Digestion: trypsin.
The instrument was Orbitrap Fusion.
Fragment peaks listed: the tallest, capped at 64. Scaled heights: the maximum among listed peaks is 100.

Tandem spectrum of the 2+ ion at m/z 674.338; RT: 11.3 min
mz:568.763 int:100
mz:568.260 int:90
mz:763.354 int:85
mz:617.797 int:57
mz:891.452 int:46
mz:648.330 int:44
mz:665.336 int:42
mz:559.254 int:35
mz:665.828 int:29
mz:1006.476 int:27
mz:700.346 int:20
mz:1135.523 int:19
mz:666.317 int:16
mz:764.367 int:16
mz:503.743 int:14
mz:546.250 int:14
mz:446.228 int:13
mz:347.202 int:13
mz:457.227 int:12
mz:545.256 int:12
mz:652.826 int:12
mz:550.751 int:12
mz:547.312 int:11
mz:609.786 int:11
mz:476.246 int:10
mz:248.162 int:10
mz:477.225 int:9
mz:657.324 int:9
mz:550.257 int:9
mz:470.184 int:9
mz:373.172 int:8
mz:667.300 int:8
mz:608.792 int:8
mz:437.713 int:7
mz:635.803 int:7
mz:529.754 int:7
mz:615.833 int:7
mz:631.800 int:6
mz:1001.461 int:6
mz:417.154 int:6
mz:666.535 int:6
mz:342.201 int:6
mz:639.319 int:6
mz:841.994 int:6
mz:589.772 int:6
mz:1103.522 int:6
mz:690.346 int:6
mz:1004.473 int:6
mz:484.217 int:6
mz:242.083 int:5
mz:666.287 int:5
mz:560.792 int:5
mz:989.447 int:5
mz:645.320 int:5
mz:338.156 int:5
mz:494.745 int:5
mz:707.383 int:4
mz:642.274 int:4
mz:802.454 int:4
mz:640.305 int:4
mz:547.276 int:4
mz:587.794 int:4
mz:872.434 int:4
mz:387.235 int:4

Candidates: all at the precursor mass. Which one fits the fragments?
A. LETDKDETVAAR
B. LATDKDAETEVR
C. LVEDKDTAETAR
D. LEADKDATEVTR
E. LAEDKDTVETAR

Choose C, LVEDKDTAETAR. The b and y ions that match come to 1 for A, 1 for B, 17 for C, 1 for D and 5 for E.

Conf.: confident
Peaks accounted for:
342.201  b3
347.202  y3
373.172  y7-H2O²⁺
437.713  y8-NH3²⁺
446.228  y8²⁺
457.227  b4
476.246  y4
503.743  y9²⁺
547.276  y5
559.254  y10-H2O²⁺
568.260  y10²⁺
568.763  y10²⁺ iso1
608.792  y11-H2O²⁺
617.797  y11²⁺
648.330  y6
665.336  parent-H2O²⁺
665.828  parent-NH3²⁺
700.346  b6
763.354  y7
872.434  b8
891.452  y8
989.447  y9-NH3
1001.461  b9
1006.476  y9
1135.523  y10